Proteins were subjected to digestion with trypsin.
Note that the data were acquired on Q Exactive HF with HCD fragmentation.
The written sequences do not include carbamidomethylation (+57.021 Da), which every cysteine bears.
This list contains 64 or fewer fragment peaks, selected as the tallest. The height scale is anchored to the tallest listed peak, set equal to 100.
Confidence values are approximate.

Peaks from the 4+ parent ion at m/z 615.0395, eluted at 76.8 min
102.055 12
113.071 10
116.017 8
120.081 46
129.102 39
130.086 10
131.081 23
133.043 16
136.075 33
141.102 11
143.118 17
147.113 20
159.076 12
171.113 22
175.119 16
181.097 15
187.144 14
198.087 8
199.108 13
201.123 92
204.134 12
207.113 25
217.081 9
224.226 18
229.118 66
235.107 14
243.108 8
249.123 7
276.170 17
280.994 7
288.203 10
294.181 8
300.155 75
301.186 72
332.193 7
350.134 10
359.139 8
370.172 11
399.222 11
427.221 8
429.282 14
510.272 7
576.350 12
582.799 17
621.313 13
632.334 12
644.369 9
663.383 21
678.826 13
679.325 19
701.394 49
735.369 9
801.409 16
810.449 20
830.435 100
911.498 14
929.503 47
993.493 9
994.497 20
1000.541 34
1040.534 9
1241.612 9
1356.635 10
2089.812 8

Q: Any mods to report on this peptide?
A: No modifications to list.

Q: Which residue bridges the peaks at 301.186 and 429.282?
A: Observed 128.096, residue mass 128.095, matched to lysine (K).

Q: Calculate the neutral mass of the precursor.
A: M = (m/z − 1.00728) × 4 = 2456.129 Da.

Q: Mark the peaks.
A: y1 at 147.11 | y2 at 204.13 | y3 at 301.19 | y4 at 429.28 | y5 at 576.35 | y6 at 663.38 | y6++ at 332.19 | y7 at 810.45 | y8 at 911.50 | y9 at 1040.53 | y12 at 1241.61 | y12++ at 621.31 | y13 at 1356.64 | y13++ at 678.83 | y14++ at 735.37 | b2 at 159.08 | y1-H2O at 129.10 | y1-NH3 at 130.09 | b3-H2O at 198.09 | b5-H2O at 370.17 | a2 at 131.08 | internal CPT at 359.14 | internal PTID at 427.22 | internal FSFK at 510.27 | Imm-E at 102.06 | Imm-F at 120.08 | Imm-C(cam) at 133.04 | y13++ 13C at 679.33

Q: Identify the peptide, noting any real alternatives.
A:
* GTGTANQCPTIDGGSETFSFKPGK, confident

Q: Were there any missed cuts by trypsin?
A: No missed cleavages.

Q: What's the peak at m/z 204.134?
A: m/z: 204.134 | Ion: y2 | Description: the last 2 residues (GK), charge 1+

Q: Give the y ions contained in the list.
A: y1, y2, y3, y4, y5, y6, y7, y8, y9, y12, y13 and y14.